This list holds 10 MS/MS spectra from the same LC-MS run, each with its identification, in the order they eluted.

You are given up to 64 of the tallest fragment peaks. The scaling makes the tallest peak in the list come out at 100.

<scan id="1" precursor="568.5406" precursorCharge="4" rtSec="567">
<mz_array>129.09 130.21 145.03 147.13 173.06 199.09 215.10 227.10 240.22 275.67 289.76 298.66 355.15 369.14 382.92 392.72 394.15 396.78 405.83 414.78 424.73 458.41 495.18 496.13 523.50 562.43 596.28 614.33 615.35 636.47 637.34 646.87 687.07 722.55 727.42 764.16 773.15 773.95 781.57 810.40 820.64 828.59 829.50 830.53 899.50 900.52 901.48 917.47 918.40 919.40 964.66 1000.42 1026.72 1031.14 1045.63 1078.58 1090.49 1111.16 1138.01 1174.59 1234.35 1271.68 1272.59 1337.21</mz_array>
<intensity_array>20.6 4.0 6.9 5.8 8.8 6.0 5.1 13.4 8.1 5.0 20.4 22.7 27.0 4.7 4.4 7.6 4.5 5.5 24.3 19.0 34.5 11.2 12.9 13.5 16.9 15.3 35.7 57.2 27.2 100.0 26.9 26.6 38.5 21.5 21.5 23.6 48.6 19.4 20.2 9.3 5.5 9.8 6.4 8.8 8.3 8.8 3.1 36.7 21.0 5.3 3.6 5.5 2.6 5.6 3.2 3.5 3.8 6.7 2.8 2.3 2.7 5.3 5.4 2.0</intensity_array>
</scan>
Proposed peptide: RAPSTTITATPEKPQQDNGMK
Confidence in the match: 99%
Explained peaks:
- y1, 147.13
- y8, 917.47
- y9, 1045.63
- y9(2+), 523.50
- y10, 1174.59
- y11, 1271.68
- y11(2+), 636.47
- y11(3+), 424.73
- y12(2+), 687.07
- y12(3+), 458.41
- y13(2+), 722.55
- y14(2+), 773.15
- b6, 614.33
- b7, 727.42
- b8, 828.59
- b8(2+), 414.78
- b9, 899.50
- b10, 1000.42
- y8-17, 900.52
- y14-18(2+), 764.16
- b4-18, 394.15
- b5-18, 495.18
- b5-17, 496.13
- b6-18, 596.28
- b8-18, 810.40
- b15-18(2+), 781.57
- a1 or y1-18, 129.09
- b6 M+1, 615.35
- y8-17 M+1, 901.48
- y8 M+1, 918.40

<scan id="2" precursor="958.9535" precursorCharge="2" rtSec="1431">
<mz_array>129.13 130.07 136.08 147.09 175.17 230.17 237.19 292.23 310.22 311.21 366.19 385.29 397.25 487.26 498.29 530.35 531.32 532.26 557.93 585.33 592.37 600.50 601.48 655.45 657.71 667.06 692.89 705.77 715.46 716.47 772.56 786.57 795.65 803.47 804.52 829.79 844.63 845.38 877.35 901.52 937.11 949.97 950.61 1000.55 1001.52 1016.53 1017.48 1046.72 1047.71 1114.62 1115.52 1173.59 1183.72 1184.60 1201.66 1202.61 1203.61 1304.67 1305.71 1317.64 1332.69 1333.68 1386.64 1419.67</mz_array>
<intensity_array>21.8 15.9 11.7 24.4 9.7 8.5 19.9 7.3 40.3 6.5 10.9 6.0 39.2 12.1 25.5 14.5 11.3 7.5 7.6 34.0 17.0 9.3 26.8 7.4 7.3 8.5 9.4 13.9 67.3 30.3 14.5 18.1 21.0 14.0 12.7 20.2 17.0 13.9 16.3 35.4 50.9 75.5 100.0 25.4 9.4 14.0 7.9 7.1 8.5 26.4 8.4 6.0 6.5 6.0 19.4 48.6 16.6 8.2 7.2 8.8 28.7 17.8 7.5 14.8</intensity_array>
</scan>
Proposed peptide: TQTRLDGEVNSMSTSYK
Confidence in the match: 99%
Explained peaks:
- y1, 147.09
- y2, 310.22
- y3, 397.25
- y4, 498.29
- y5, 585.33
- y7, 803.47
- y9, 1016.53
- y11, 1202.61
- y12, 1317.64
- y15(2+), 844.63
- b2, 230.17
- b4, 487.26
- b5, 600.50
- b6, 715.46
- b7, 772.56
- b8, 901.52
- b9, 1000.55
- b10, 1114.62
- b10(2+), 557.93
- b11, 1201.66
- b11(2+), 601.48
- b12, 1332.69
- b12(2+), 667.06
- b13, 1419.67
- y1-18, 129.13
- y2-18, 292.23
- b11-18, 1183.72
- a11, 1173.59
- a12, 1304.67
- precursor-18(2+), 949.97
- imm(Y), 136.08
- b9 M+1, 1001.52
- y9 M+1, 1017.48
- b10 M+1, 1115.52
- y11 M+1, 1203.61
- b12 M+1, 1333.68

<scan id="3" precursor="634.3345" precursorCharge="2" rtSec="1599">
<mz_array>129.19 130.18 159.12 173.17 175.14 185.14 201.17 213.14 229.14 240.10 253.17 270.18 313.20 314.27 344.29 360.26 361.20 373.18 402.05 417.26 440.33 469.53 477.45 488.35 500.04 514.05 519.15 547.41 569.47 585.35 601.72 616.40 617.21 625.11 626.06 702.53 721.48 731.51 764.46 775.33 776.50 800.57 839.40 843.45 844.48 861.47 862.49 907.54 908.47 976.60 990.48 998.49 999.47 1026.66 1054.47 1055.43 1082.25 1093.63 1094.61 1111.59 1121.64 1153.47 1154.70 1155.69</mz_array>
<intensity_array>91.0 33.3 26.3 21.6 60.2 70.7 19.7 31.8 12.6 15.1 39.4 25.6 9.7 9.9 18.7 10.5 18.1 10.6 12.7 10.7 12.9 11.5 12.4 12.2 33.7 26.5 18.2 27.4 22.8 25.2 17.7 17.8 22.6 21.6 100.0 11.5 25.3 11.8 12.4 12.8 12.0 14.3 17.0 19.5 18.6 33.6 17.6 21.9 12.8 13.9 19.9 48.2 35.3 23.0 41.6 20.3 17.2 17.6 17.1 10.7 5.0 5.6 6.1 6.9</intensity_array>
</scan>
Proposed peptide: LRHWQWWR
Confidence in the match: 99%
Explained peaks:
- y1, 175.14
- y2, 361.20
- y3, 547.41
- y5, 861.47
- y6, 998.49
- y6(2+), 500.04
- y7, 1154.70
- b2, 270.18
- b5, 721.48
- b6, 907.54
- b7, 1093.63
- b2-17, 253.17
- imm(W), 159.12
- y5 M+1, 862.49
- b6 M+1, 908.47
- y6 M+1, 999.47

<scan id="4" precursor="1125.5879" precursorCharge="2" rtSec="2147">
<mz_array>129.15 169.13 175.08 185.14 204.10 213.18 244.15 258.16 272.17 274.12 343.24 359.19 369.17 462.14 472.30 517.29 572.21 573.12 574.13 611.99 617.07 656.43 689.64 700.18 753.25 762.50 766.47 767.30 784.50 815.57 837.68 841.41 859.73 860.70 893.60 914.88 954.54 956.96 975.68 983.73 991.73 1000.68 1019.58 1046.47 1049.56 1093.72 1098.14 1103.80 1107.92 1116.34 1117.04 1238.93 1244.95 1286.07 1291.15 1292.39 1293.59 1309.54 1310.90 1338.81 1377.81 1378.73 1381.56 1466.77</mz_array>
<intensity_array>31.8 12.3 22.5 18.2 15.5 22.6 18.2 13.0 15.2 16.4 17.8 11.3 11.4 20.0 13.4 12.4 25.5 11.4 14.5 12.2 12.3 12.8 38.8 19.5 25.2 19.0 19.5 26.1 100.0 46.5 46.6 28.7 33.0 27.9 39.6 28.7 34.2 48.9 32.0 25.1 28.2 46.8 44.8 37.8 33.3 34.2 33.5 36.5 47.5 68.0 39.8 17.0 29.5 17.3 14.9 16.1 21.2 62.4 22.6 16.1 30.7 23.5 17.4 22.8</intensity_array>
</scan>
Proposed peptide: VILQDSAGPADSLQAPPKGEEK
Confidence in the match: 90%
Explained peaks:
- y4, 462.14
- y9, 983.73
- y15(2+), 762.50
- y17(2+), 841.41
- y20(2+), 1019.58
- b2, 213.18
- b6, 656.43
- y1-18, 129.15
- y2-18, 258.16
- y5-18, 572.21
- b11-18, 1049.56
- a2, 185.14
- b8-18 or y7-18, 766.47
- b8-17 or y7-17, 767.30
- y7 or b8, 784.50
- y14 or b15, 1466.77
- precursor-18(2+), 1116.34
- y5-18 M+1, 573.12

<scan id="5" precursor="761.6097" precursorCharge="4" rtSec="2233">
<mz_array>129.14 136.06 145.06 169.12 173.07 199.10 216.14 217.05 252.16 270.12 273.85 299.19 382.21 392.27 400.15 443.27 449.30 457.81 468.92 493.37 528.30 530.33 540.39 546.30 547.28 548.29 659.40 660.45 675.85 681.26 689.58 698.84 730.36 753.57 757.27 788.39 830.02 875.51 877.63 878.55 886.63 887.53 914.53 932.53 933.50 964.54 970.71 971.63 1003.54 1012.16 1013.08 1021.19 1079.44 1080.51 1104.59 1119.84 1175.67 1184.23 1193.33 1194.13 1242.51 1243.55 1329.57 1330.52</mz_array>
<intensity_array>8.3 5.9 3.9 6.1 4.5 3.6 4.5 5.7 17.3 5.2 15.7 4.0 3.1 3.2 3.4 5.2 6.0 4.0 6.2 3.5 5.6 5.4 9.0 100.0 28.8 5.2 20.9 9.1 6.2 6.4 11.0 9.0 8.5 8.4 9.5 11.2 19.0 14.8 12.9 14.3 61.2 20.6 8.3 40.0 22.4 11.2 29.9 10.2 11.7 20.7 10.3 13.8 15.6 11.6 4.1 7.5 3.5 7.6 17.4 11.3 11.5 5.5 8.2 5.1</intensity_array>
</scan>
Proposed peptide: SQNREDSFDYSKSNLPATAGSEIPGGSTK
Confidence in the match: 99%
Explained peaks:
- y4, 392.27
- y5, 449.30
- y6, 546.30
- y6(2+), 273.85
- y7, 659.40
- y8, 788.39
- y9, 875.51
- y10, 932.53
- y11, 1003.54
- y12, 1104.59
- y13, 1175.67
- b2, 216.14
- b6, 730.36
- b8, 964.54
- b9, 1079.44
- b9(2+), 540.39
- b10, 1242.51
- b11, 1329.57
- b14(2+), 830.02
- b15(2+), 886.63
- b17(2+), 970.71
- b18(2+), 1021.19
- b22(2+), 1193.33
- y1-18, 129.14
- y6-18, 528.30
- y10-18, 914.53
- b2-17, 199.10
- b15-18(2+), 877.63
- b18-18(2+), 1012.16
- b22-18(2+), 1184.23
- precursor-18(4+), 757.27
- imm(Y), 136.06
- y6 M+1, 547.28
- y7 M+1, 660.45
- y10 M+1, 933.50
- b9 M+1, 1080.51
- b10 M+1, 1243.55
- b11 M+1, 1330.52

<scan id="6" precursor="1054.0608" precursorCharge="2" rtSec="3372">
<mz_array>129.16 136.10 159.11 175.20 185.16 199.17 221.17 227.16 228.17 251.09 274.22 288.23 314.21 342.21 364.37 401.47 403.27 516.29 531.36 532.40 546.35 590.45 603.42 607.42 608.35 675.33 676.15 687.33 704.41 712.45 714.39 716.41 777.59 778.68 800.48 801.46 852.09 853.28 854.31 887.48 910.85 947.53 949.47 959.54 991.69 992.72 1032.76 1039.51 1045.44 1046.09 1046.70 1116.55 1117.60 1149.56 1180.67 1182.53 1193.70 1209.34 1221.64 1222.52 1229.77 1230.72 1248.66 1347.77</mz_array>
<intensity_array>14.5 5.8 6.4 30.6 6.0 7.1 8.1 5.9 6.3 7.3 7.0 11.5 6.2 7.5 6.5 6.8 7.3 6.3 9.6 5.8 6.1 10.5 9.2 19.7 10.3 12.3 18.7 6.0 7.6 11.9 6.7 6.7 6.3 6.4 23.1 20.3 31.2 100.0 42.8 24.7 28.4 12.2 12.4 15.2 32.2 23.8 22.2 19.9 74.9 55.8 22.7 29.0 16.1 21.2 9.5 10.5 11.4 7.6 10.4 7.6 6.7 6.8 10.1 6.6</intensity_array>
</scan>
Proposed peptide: SAEDLLERSDTLAVPVHVR
Confidence in the match: 99%
Explained peaks:
- y1, 175.20
- y2, 274.22
- y5, 607.42
- y7, 777.59
- y9, 991.69
- y11, 1193.70
- y12(2+), 675.33
- y15(2+), 853.28
- y16(2+), 910.85
- b2, 159.11
- b3, 288.23
- b4, 403.27
- b5, 516.29
- b10, 1116.55
- y5-17, 590.45
- precursor-18(2+), 1045.44
- y5 M+1, 608.35
- y9 M+1, 992.72
- b10 M+1, 1117.60

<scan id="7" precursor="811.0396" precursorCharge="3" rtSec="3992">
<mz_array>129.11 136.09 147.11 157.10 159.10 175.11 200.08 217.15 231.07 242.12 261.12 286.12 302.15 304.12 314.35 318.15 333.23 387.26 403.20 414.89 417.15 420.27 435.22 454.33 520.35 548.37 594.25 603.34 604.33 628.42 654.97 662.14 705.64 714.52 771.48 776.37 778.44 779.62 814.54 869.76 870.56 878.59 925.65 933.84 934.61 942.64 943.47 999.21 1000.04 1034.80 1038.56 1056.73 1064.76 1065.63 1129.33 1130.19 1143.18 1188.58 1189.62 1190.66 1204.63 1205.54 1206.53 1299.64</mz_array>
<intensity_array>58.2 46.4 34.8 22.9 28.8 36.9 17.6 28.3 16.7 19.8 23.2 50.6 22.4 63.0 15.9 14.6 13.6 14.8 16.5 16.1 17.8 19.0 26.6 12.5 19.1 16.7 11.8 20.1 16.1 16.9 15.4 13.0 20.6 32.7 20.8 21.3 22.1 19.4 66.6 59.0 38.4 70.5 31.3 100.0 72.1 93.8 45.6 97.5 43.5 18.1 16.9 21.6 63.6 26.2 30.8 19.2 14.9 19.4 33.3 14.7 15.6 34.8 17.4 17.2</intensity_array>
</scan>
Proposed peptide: SSEMLQQSLQQDYDRAMSWK
Confidence in the match: 99%
Explained peaks:
- y1, 147.11
- y2, 333.23
- y3, 420.27
- y6, 778.44
- y8, 1056.73
- y10, 1299.64
- y11(2+), 714.52
- y13(2+), 814.54
- y14(2+), 878.59
- y15(2+), 942.64
- y16(2+), 999.21
- y17(2+), 1064.76
- y18(2+), 1129.33
- b2, 175.11
- b3, 304.12
- b4, 435.22
- b5, 548.37
- b19(2+), 1143.18
- y1-18, 129.11
- y8-18, 1038.56
- b2-18, 157.10
- b3-18, 286.12
- b4-18, 417.15
- imm(Y), 136.09
- imm(W), 159.10

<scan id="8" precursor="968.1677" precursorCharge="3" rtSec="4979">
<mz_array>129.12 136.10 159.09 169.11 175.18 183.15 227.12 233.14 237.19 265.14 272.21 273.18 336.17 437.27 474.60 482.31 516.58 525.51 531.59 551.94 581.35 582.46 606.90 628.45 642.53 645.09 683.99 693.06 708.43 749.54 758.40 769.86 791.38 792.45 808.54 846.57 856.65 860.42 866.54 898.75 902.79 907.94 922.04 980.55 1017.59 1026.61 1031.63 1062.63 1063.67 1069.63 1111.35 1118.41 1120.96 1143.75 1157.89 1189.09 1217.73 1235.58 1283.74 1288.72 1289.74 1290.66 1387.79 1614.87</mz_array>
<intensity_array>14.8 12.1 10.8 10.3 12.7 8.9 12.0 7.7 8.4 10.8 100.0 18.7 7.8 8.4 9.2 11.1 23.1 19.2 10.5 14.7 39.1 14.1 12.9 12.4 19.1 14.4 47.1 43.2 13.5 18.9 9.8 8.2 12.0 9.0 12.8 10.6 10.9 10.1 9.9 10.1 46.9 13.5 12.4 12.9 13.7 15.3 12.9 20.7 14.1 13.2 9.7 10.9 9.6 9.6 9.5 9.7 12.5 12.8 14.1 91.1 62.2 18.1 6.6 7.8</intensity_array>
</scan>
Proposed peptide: TYAPPTRAPAWATMVPEPISALPPDPR
Confidence in the match: 99%
Explained peaks:
- y1, 175.18
- y2, 272.21
- y5, 581.35
- y10, 1062.63
- y12, 1288.72
- y12(2+), 645.09
- y13, 1387.79
- y23(2+), 1235.58
- b2, 265.14
- b3, 336.17
- b10, 1026.61
- b11(2+), 606.90
- b12, 1283.74
- b12(2+), 642.53
- b13(2+), 693.06
- b15, 1614.87
- b20(2+), 1069.63
- b13-18(2+), 683.99
- b14-18(2+), 749.54
- a2, 237.19
- b14(2+) or y21(3+), 758.40
- b16(2+) or y24(3+), 856.65
- imm(Y), 136.10
- imm(W), 159.09
- y5 M+1, 582.46
- y10 M+1, 1063.67
- y12 M+1, 1289.74

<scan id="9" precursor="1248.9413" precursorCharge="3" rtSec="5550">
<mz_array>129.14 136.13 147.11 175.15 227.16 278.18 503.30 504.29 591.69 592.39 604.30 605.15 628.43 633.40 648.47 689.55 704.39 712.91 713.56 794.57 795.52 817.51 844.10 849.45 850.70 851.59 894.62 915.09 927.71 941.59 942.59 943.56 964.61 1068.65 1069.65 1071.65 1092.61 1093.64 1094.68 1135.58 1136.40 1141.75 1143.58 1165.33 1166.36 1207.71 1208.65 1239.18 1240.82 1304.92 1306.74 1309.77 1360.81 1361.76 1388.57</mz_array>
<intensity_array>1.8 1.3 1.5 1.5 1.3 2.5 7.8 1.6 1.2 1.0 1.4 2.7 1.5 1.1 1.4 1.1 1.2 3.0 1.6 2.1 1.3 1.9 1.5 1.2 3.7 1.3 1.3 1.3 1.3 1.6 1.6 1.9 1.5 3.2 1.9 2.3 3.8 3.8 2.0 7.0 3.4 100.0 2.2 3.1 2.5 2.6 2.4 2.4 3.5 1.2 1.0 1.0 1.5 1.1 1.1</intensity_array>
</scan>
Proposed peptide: SRGSDPPAADVEIEYVTEEPEIYEPNFIFFKR
Confidence in the match: 90%
Explained peaks:
- y8, 1068.65
- y13(2+), 850.70
- b5, 503.30
- b14(2+), 712.91
- b15(2+), 794.57
- b5 M+1, 504.29
- y8 M+1, 1069.65

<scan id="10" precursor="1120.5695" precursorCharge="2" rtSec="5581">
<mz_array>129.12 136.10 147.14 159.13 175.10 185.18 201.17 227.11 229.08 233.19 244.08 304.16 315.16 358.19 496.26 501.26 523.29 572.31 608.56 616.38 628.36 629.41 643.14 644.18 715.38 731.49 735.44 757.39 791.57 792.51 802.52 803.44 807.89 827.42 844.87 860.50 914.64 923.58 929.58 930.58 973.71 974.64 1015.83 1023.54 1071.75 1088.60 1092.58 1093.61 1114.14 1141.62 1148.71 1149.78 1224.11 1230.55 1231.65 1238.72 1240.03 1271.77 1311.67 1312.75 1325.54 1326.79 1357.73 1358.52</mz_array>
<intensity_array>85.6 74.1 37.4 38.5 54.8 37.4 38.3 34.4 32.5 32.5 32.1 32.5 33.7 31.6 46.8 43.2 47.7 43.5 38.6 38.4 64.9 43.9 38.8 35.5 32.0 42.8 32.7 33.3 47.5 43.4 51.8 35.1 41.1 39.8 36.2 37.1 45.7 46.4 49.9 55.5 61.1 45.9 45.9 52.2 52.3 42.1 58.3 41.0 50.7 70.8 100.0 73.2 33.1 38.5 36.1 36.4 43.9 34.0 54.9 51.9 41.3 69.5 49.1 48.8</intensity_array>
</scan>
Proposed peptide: FFVEIVGHYPLFLTSGEER
Confidence in the match: 99%
Explained peaks:
- y1, 175.10
- y2, 304.16
- y10, 1148.71
- y11, 1311.67
- y17(2+), 973.71
- b4, 523.29
- b6, 735.44
- b8, 929.58
- b9, 1092.58
- imm(Y), 136.10
- b9 M+1, 1093.61
- y10 M+1, 1149.78
- y11 M+1, 1312.75

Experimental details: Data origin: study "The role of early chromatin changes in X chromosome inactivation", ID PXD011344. Organism(s): Mus musculus. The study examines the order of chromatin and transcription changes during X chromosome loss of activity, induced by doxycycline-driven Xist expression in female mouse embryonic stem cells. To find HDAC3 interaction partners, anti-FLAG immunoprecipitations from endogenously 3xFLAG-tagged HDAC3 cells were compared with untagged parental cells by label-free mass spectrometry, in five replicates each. Recorded for this sample: strain: TX1072 female embryonic stem cell line or derived clone; material: embryonic stem cell nuclear extract; extract: anti-FLAG immunoprecipitation, on-bead digest. Proteins were cut into peptides with trypsin. Setup: Orbitrap Fusion, HCD. Fragment masses are of low resolution, good to about 0.5 m/z.